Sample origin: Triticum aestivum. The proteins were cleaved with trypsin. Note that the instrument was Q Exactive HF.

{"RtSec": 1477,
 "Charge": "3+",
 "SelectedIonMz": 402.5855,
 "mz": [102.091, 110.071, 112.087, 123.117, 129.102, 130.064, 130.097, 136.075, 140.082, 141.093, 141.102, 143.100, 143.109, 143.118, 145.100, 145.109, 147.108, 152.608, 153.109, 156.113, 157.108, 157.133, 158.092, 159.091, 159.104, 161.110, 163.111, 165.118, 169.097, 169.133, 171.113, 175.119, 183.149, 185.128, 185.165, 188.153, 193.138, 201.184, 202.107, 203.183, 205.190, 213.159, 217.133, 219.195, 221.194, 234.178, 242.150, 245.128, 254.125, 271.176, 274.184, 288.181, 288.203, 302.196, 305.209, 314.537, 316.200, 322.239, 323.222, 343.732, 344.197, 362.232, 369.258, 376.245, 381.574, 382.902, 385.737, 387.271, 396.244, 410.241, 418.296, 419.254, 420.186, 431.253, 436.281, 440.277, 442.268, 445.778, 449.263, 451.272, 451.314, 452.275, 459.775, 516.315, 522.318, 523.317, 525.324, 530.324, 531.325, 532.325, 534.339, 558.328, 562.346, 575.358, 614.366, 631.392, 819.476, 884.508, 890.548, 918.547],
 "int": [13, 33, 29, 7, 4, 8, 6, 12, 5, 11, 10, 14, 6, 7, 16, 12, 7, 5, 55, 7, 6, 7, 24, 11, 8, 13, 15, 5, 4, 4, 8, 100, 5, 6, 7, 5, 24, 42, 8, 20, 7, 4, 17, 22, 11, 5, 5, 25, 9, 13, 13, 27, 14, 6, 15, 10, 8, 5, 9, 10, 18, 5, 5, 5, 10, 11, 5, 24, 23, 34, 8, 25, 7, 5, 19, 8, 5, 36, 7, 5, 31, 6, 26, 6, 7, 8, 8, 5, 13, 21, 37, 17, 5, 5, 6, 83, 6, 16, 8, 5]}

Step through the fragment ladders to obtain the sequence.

The precursor m/z of 402.5855 at charge 3+ translates to a neutral mass of 1204.735 Da.

y fragments, read from the C-terminus, starting with one water and one proton (19.018):
y1 175.119: +156.101 = R
y2 288.203: +113.084 = L/I
y3 387.271: +99.068 = V
y4 534.339: +147.068 = F
y5 631.392: +97.053 = P
The last y ion falls 574.35 short of MH+, which corresponds to maybe N + R, after taking off the terminal +304.21; order not shown

b ladder as read from the N-terminus, with a proton (1.007) as the base:
b1 419.254: +418.247 = N with the terminal +304.21
b2 575.358: +156.104 = R
b4 819.476: +244.118 = maybe F + P, or L/I + M; order not shown
b5 918.547: +99.071 = V
What is left from the last b ion to MH+ less water: 269.18 = maybe L/I + R; order not shown

The peptide (+304.21)-NRPFVIR is the match, with a theoretical mass of 1204.735 Da. These steps cannot tell L from I.

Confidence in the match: firm, 99%
What each peak is: 175.119 [y1], 631.392 [y5], 534.339 [y4], 410.241 [b4(2+)], 112.087 [imm. R-NH3], 288.181 [b2(2+)], 459.775 [b5(2+)], 419.254 [b1], 387.271 [y3], 158.092 [y1-NH3], 344.197 [PFV internal], 558.328 [b2-NH3], 288.203 [y2], 271.176 [y2-NH3], 316.200 [y5(2+)], 890.548 [a5], 516.315 [b6(2+)], 819.476 [b4], 157.108 [y1-H2O], 614.366 [y5-NH3], 385.737 [y6-NH3(2+)], 918.547 [b5], 575.358 [b2], 369.258 [y3-H2O]